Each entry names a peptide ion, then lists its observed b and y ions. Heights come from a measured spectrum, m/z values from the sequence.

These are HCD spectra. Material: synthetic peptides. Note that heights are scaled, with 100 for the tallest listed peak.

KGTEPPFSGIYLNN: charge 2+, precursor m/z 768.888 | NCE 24
- 133.0608 : 14 (y1)
- 186.1237 : 1 (b2)
- 247.1037 : 100 (y2)
- 287.1714 : 2 (b3)
- 360.1878 : 39 (y3)
- 416.2140 : 67 (b4)
- 451.2243 : 3 (b9^2)
- 507.7664 : 24 (b10^2)
- 513.2667 : 4 (b5)
- 523.2511 : 34 (y4)
- 589.2980 : 58 (b11^2)
- 610.3195 : 2 (b6)
- 636.3351 : 5 (y5)
- 645.8401 : 49 (b12^2)
- 693.3566 : 4 (y6)
- 702.8615 : 29 (b13^2)
- 757.3879 : 18 (b7)
- 780.3887 : 6 (y7)
- 844.4199 : 14 (b8)
- 901.4414 : 17 (b9)
- 1014.5255 : 95 (b10)
- 1024.5098 : 3 (y9)
- 1121.5626 : 31 (y10)
- 1177.5887 : 69 (b11)
- 1290.6729 : 53 (b12)
- 1404.7158 : 3 (b13)

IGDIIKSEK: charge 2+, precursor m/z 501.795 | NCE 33
- 147.1128 : 14 (y1)
- 171.1128 : 16 (b2)
- 276.1554 : 3 (y2)
- 286.1397 : 60 (b3)
- 359.2289 : 7 (y6^2)
- 363.1874 : 27 (y3)
- 399.2238 : 21 (b4)
- 416.7424 : 12 (y7^2)
- 445.2531 : 48 (y8^2)
- 491.2824 : 35 (y4)
- 512.3079 : 2 (b5)
- 604.3665 : 45 (y5)
- 717.4505 : 24 (y6)
- 727.4349 : 2 (b7)
- 832.4775 : 26 (y7)
- 856.4775 : 3 (b8)
- 889.4989 : 100 (y8)

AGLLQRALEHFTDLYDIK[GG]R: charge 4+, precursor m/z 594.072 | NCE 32
- 129.0659 : 2 (b2)
- 175.1190 : 8 (y1)
- 242.1499 : 4 (b3)
- 265.6741 : 3 (y3^2)
- 323.1876 : 2 (y4^2)
- 404.7192 : 3 (y5^2)
- 417.2568 : 20 (y2)
- 484.9247 : 2 (b13^3)
- 530.3409 : 20 (y3)
- 545.3118 : 11 (b10^2)
- 618.8460 : 9 (b11^2)
- 645.3679 : 51 (y4)
- 669.3699 : 5 (b12^2)
- 711.3622 : 7 (y10^2)
- 726.8834 : 100 (b13^2)
- 749.0745 : 6 (y17^3)
- 768.0816 : 6 (y18^3)
- 783.4254 : 38 (b14^2)
- 808.4312 : 14 (y5)
- 823.5148 : 3 (b8)
- 864.9570 : 3 (b15^2)
- 922.4705 : 18 (b16^2)
- 952.5574 : 11 (b9)
- 1036.5422 : 3 (y7)
- 1089.6163 : 3 (b10)
- 1137.5898 : 3 (y8)
- 1284.6583 : 1 (y9)

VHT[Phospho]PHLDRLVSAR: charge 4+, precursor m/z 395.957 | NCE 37
- 175.1190 : 49 (y1)
- 237.1346 : 29 (b2)
- 246.1561 : 7 (y2)
- 333.1881 : 27 (y3)
- 351.2245 : 33 (y6^2)
- 356.2087 : 25 (y9^3)
- 388.5596 : 7 (y10^3)
- 408.7379 : 23 (y7^2)
- 432.2565 : 16 (y4)
- 465.2800 : 100 (y8^2)
- 533.8094 : 48 (y9^2)
- 545.3406 : 26 (y5)
- 582.3358 : 57 (y10^2)
- 701.4417 : 5 (y6)

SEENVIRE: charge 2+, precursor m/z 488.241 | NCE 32
- 217.0819 : 55 (b2)
- 304.1616 : 33 (y2)
- 346.1245 : 8 (b3)
- 417.2456 : 50 (y3)
- 516.3140 : 20 (y4)
- 630.3569 : 63 (y5)
- 759.3995 : 100 (y6)